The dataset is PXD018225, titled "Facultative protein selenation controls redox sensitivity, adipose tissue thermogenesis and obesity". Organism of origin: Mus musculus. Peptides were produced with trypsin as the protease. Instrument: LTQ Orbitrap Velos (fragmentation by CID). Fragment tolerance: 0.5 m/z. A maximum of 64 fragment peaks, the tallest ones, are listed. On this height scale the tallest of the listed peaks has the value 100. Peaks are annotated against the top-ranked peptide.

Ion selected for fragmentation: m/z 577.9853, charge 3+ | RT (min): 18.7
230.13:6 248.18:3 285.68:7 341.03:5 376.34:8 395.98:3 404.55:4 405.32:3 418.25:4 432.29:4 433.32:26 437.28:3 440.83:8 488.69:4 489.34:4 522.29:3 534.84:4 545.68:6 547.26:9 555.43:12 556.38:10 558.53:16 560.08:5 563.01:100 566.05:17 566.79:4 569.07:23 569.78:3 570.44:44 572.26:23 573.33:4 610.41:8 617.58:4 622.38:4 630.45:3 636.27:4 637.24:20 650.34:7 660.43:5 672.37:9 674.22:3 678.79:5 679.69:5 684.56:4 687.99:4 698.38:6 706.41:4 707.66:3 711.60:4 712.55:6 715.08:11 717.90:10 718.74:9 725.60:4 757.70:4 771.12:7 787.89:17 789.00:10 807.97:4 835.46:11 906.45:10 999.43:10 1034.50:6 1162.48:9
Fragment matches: [(376.34, "y1 +K(+229.16)"), (433.32, "y2 +G"), (570.44, "y3 +H"), (285.68, "y3^2"), (698.38, "y4 +Q"), (687.99, "y9^2"), (672.37, "b3 +(+229.16)-QQW"), (835.46, "b4 +Y"), (906.45, "b5 +A"), (1034.50, "b6 +Q"), (1162.48, "b7 +Q"), (650.34, "b8^2 +H"), (572.26, "precursor-18^3")]
Shortlist:
1. (+229.16)-QQWYAQQHGK(+229.16)	0.99
Molecular formula: C73[13C]8H120N20[15N]2O20; Cleavages seen: 8 of 9; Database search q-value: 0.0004; Protein: Protein salvador homolog 1 (Sav1, Q8VEB2); Residues: 373-382; Species: Mus musculus; Neutral mass: 1730.934 Da